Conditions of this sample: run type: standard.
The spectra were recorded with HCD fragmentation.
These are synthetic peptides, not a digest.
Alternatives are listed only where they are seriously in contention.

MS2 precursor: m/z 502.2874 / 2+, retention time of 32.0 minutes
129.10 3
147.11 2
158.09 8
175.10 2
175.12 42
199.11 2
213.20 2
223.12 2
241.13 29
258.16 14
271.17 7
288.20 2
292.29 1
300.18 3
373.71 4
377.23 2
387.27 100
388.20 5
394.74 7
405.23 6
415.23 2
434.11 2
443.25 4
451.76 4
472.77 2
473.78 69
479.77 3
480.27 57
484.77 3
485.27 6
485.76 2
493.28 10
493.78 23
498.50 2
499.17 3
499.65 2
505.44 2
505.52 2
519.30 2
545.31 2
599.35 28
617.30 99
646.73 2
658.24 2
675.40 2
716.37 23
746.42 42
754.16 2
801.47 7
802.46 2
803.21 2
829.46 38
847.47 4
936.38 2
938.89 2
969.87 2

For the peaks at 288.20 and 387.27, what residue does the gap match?
The gap amounts to 99.07; the matching residue is valine (V) at residue mass 99.07.

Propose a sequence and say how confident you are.
TRFPDVLR (near certain)

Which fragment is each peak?
387.27 y3, 617.30 b5, 746.42 y6, 175.12 y1, 829.46 b7, 241.13 b2-NH3, 599.35 y5, 716.37 b6, 493.78 prec-NH3++, 258.16 b2, 493.28 prec-H2O++, 158.09 y1-NH3, 801.47 a7, 271.17 y2-NH3, 485.27 y4-NH3, 405.23 b3, 388.20 b3-NH3, 443.25 y7-NH3++, 451.76 y7++, 373.71 y6++, 300.18 y5++, 288.20 y2, 377.23 a3, 415.23 b7++